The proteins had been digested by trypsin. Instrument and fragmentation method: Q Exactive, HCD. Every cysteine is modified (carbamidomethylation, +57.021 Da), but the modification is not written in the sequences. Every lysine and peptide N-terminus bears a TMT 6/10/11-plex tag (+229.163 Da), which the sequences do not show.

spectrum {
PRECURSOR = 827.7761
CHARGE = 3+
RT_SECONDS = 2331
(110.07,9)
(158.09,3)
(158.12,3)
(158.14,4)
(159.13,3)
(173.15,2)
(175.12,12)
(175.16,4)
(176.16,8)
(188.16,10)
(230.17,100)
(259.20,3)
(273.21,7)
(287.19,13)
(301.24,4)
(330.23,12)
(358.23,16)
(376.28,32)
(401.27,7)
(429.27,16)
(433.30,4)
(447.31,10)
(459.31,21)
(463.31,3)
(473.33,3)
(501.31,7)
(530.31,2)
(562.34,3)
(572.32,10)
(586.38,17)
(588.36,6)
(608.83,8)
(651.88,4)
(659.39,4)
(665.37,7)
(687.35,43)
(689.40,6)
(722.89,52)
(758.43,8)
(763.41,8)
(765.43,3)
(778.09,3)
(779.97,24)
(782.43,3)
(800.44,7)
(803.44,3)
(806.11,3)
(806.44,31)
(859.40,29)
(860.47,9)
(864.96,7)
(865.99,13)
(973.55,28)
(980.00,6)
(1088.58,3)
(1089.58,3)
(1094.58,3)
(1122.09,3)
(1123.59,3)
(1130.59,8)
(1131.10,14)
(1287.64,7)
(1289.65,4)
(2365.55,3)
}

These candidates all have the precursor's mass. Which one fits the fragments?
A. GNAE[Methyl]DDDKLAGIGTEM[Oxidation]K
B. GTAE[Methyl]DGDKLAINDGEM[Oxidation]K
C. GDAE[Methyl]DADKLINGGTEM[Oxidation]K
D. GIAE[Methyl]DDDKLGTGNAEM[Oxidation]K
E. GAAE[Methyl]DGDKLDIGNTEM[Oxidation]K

E

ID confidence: 90%
What each peak is: 230.17 is tag ion; 259.20 is a1; 287.19 is b1; 330.23 is a2; 358.23 is b2; 376.28 is y1; 401.27 is a3; 429.27 is b3; 459.31 is y2-CH4SO; 530.31 is int. GDK; 572.32 is b4; 586.38 is int. DKL; 588.36 is y3-CH4SO; 608.83 is b8 2+; 665.37 is b9 2+; 687.35 is b5; 689.40 is y4-CH4SO; 722.89 is b10 2+; 803.44 is y5-CH4SO; 806.44 is prec-CH4SO 3+; 859.40 is b7; 860.47 is y11-H2O 2+; 864.96 is b13 2+; 973.55 is y7-CH4SO; 980.00 is b15 2+; 1088.58 is y8-CH4SO; 1089.58 is y8-CH4SO isotope